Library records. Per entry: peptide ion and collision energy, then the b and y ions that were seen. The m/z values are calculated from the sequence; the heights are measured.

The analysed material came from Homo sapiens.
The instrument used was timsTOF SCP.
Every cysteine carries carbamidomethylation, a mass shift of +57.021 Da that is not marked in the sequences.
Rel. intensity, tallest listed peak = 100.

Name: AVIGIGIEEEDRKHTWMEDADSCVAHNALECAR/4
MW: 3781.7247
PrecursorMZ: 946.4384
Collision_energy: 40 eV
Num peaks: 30
284.197 30 b3
341.218 100 b4
406.187 41 y3
454.302 35 b5
485.730 57 y8^2
511.324 34 b6
521.248 68 y9^2
535.229 32 y4
570.783 24 y10^2
648.313 28 y5
650.798 49 y11^2
694.314 89 y12^2
705.883 35 b13^2
719.350 23 y6
751.827 39 y13^2
774.412 37 b14^2
787.346 37 y14^2
824.936 53 b15^2
833.393 16 y7
844.859 71 y15^2
882.493 13 b9
909.381 48 y16^2
917.976 24 b16^2
970.452 24 y8
974.901 19 y17^2
1041.489 30 y9
1048.017 29 b18^2
1118.464 40 y19^2
1126.563 27 b11
1140.558 35 y10

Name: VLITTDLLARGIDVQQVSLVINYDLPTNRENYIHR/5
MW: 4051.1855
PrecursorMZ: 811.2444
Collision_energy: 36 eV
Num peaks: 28
326.244 30 b3
425.262 25 y3
427.292 38 b4
528.339 45 b5
577.351 16 b11^2
588.325 59 y4
601.805 41 y9^2
643.366 31 b6
650.331 41 y10^2
691.406 34 b13^2
702.368 41 y5
706.873 100 y11^2
740.940 52 b14^2
756.450 53 b7
764.387 41 y12^2
831.411 15 y6
845.918 50 y13^2
868.999 32 b16^2
902.940 39 y14^2
918.533 26 b17^2
940.571 32 b9
959.482 36 y15^2
962.049 40 b18^2
1009.016 29 y16^2
1018.591 27 b19^2
1096.672 14 b10
1101.555 59 y8
1109.074 27 y18^2

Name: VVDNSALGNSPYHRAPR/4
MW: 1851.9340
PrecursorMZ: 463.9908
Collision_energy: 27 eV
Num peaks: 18
318.688 81 y5^2
343.209 85 y3
400.220 16 y6^2
428.214 51 b4
448.746 70 y7^2
492.262 83 y8^2
499.310 55 y4
515.246 79 b5
549.284 74 y9^2
577.794 100 y10^2
586.283 9 b6
634.336 63 y11^2
636.369 46 y5
669.855 49 y12^2
699.367 24 b7
756.389 32 b8
896.485 19 y7
983.517 41 y8

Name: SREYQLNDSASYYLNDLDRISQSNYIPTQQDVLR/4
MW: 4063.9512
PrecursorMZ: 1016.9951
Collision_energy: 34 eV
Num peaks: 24
288.203 20 y2
387.271 33 y3
389.198 24 b6^2
478.762 100 y8^2
502.298 15 y4
535.304 34 y9^2
536.246 10 b4
547.249 32 b9^2
626.284 4 b11^2
630.357 9 y5
664.305 21 b5
673.857 32 y11^2
707.815 31 b12^2
717.373 19 y12^2
758.416 9 y6
789.347 19 b13^2
845.889 26 b14^2
859.463 25 y7
902.910 4 b15^2
956.516 83 y8
959.511 14 y16^2
960.424 16 b16^2
1016.966 19 b17^2
1069.600 8 y9

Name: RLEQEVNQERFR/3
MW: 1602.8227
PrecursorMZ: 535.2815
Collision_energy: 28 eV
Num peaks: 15
239.648 62 y3^2
270.192 9 b2
322.187 69 y2
368.198 68 y5^2
399.235 100 b3
435.227 99 b7^2
474.754 64 y7^2
478.288 51 y3
527.294 25 b4
603.305 84 y9^2
641.829 55 b10^2
656.336 82 b5
667.826 50 y10^2
724.368 36 y11^2
755.405 40 b6

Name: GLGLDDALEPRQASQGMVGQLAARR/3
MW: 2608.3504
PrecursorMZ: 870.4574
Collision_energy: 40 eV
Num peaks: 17
228.134 100 b3
473.294 34 y4
501.287 34 y9^2
569.299 23 b11^2
642.309 30 b7
668.846 35 b13^2
714.437 35 y6
736.891 36 y14^2
771.458 45 y7
863.468 27 y16^2
870.423 63 b17^2
884.436 7 b9
927.989 25 y17^2
984.531 15 y18^2
1012.497 19 b20^2
1020.050 38 y19^2
1137.590 17 b11

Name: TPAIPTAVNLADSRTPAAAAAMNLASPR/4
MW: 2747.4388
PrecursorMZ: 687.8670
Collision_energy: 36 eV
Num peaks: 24
199.108 71 b2
270.145 70 b3
272.172 100 y2
359.204 79 y3
383.229 60 b4
430.226 66 y8^2
430.241 80 y4
543.325 64 y5
581.329 25 b6
652.366 48 b7
657.368 93 y6
671.351 79 y14^2
751.435 30 b8
754.907 72 b15^2
788.408 57 y7
792.917 52 y16^2
838.952 43 b17^2
850.431 33 y17^2
859.445 52 y8
865.478 13 b9
874.471 44 b18^2
930.483 31 y9
999.513 41 y20^2
1103.568 63 b23^2